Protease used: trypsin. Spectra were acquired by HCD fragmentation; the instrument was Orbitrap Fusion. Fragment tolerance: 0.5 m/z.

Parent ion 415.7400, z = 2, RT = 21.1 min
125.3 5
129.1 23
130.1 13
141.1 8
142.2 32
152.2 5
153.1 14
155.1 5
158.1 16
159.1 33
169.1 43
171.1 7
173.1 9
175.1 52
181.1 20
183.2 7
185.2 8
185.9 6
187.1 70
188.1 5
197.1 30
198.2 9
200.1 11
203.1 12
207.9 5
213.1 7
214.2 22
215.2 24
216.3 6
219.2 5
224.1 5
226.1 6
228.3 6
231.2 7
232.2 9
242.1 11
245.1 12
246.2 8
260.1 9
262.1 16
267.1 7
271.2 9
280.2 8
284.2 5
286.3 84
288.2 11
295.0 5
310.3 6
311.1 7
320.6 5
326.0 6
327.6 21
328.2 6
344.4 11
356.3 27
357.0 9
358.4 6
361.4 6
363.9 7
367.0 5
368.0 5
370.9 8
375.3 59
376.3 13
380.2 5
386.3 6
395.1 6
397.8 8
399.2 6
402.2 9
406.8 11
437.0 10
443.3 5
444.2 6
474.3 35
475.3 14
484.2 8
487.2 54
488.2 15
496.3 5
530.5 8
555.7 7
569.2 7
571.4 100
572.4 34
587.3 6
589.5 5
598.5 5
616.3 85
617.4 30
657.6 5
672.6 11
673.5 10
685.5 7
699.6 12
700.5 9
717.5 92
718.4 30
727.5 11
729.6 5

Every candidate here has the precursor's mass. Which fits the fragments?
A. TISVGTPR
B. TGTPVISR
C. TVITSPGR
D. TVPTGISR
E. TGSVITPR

Answer B: TGTPVISR. b and y ions matched: 4 for A, 12 for B, 3 for C, 8 for D and 5 for E.

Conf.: firm, 98%
Peak labels: b(2)-H2O at 141.1, y(1)-NH3 at 158.1, b(2) at 159.1, y(1) at 175.1, a(3) at 232.2, b(3)-H2O at 242.1, y(2)-NH3 at 245.1, b(3) at 260.1, y(2) at 262.1, y(5)²⁺ at 286.3, y(3) at 375.3, y(3)+i at 376.3, parent-H2O²⁺ at 406.8, y(4) at 474.3, y(4)+i at 475.3, y(5) at 571.4, y(5)+i at 572.4